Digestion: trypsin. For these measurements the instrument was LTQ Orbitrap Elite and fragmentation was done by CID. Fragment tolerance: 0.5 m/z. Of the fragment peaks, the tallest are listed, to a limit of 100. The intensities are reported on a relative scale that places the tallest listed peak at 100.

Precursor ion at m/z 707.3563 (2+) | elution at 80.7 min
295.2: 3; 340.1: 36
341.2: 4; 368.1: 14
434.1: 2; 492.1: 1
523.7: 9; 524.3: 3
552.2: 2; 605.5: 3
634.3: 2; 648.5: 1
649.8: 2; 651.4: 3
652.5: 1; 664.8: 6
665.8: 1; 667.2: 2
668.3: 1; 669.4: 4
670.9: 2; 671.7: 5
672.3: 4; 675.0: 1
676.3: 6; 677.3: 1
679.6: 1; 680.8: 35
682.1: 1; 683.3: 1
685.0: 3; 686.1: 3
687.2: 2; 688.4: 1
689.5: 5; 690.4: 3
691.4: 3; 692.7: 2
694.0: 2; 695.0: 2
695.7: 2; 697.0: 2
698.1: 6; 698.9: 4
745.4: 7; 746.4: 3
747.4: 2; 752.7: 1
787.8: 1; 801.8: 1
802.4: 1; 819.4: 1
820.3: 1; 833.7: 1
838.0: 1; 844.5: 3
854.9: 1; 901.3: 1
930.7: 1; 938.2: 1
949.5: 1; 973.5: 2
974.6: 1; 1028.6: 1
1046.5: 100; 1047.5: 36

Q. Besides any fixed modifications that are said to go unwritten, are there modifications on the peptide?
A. Yes, it is modified: carbamidomethylation on the N-terminus.

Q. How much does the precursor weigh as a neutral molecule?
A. In daltons, 1412.698, from (m/z − 1.00728) × 2.

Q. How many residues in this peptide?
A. Number of residues: 11.

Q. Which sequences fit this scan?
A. [Carbamidomethyl]-FYPSDITVTWK, 85%; alternatively other, 15%

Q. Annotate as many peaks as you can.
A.
340.1  a2
368.1  b2
523.7  y9^2
524.3  a4
605.5  y10^2
667.2  b5
668.3  b5 M+1
844.5  y7-H2O
1046.5  y9
1047.5  y9 M+1

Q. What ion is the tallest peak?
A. m/z 1046.5, ion y9, the last 9 residues (PSDITVTWK), charge 1+.

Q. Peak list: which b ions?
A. b2 and b5.

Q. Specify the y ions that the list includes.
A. y9 and y10.

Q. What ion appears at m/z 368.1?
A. m/z 368.1 is b2: the first 2 residues (FY), charge 1+.